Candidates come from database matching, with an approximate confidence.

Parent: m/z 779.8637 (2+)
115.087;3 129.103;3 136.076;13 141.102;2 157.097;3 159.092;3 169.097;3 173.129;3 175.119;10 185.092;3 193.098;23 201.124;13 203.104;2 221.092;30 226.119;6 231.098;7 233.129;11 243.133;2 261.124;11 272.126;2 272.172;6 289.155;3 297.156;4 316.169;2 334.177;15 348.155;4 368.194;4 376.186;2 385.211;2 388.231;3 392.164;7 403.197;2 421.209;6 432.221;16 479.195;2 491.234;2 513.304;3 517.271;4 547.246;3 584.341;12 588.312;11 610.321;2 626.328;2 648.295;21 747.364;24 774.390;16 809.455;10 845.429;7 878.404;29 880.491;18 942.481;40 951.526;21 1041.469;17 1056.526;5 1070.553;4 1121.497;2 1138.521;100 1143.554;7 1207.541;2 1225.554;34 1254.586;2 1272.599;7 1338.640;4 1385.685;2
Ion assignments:
| m/z | ion |
|---|---|
| 175.119 | y_1 |
| 432.221 | y_3 |
| 547.246 | y_4 |
| 648.295 | y_5 |
| 747.364 | y_6 |
| 878.404 | y_7 |
| 1041.469 | y_8 |
| 1138.521 | y_9 |
| 1225.554 | y_10 |
| 1338.640 | y_11 |
| 221.092 | b_2 |
| 334.177 | b_3 |
| 421.209 | b_4 |
| 1121.497 | y_9-NH3 |
| 1207.541 | y_10-H2O |
| 316.169 | b_3-H2O |
| 403.197 | b_4-H2O |
| 193.098 | a_2 |
| 157.097 | int. SP-CO |
| 173.129 | int. LS-CO |
| 185.092 | int. SP |
| 201.124 | int. LS |
| 233.129 | int. PY-CO |
| 261.124 | int. PY |
| 348.155 | int. SPY |
| 392.164 | int. PYM |
| 479.195 | int. SPYM |
| 491.234 | int. PYMV |
| 136.076 | immonium Y |
Candidates:
* GYLSPYMVTDQER	near certain
Chemical formula: C68H103N17O23S | Mass error: -0.3 ppm | Intensity explained: 65% | Cleavages seen: 10 of 12 | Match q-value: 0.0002 | Source protein: Chaperonin GroEL (groL2, A0ABY3Z609) | Location: 196-208 | Organism: Streptomyces rimosus | Neutral mass: 1557.713 Da | Order not shown by the fragments: G1-Y2, Q11-E12

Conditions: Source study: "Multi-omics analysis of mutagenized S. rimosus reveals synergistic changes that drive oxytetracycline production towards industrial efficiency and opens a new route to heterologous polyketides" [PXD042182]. Sample source (organism): Streptomyces rimosus subsp. rimosus. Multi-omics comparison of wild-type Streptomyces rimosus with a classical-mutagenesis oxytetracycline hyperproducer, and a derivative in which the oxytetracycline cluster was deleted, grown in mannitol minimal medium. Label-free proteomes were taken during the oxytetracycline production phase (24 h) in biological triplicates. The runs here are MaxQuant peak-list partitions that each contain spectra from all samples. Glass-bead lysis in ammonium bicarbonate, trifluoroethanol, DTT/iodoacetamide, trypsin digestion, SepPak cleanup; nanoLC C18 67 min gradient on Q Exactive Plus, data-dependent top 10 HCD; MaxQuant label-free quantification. The sample: material: cells. The proteins were cleaved with trypsin. Fragment peaks have been charge-reduced to 1+ wherever their charge could be determined.